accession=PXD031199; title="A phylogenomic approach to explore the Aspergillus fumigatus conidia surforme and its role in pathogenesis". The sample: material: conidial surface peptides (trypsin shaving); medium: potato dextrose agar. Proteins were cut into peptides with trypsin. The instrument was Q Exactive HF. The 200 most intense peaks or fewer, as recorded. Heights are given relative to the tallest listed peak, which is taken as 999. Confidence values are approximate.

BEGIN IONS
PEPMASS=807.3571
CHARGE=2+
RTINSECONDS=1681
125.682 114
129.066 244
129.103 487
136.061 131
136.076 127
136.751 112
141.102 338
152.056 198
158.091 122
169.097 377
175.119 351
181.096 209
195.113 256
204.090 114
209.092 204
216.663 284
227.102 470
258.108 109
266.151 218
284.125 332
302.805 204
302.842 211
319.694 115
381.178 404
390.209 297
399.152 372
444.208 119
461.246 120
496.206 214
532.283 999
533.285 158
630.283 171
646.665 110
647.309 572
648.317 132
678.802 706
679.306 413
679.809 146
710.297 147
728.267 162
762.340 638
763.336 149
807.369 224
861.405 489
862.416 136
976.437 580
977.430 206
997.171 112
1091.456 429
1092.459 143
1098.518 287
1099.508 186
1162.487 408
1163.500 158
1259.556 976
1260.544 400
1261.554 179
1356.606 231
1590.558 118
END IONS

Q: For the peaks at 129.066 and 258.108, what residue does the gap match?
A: Taking the difference yields 129.042, in agreement with glutamate (E), residue mass 129.043.

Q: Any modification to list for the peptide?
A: No.

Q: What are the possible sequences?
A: GAEPPADDVDDAAGASR (99%)

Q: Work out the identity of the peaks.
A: 129.066 b2+, 141.102 internal PA-CO, 158.091 y1-NH3+, 169.097 internal PA, 175.119 y1+, 195.113 internal PP, 209.092 internal EP-H2O, 227.102 internal EP, 258.108 b3+, 266.151 internal PPA, 284.125 internal PAD, 381.178 internal PPAD, 390.209 y4+, 399.152 internal PADD, 461.246 y5+, 496.206 internal PPADD, 532.283 y6+, 533.285 y6+ 13C, 630.283 y13++, 647.309 y7+, 648.317 y7+ 13C, 678.802 y14++, 679.306 y14++ 13C, 679.809 y14++ 13C2, 762.340 y8+, 861.405 y9+, 862.416 y9+ 13C, 976.437 y10+, 1091.456 y11+, 1092.459 y11+ 13C, 1162.487 y12+, 1163.500 y12+ 13C, 1259.556 y13+, 1356.606 y14+

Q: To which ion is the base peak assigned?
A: The peak at m/z 532.283 is assigned to y6+, which represents the last 6 residues (AAGASR), charge 1+.

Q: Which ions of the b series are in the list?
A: b2 and b3.

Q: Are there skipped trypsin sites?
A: No site was missed.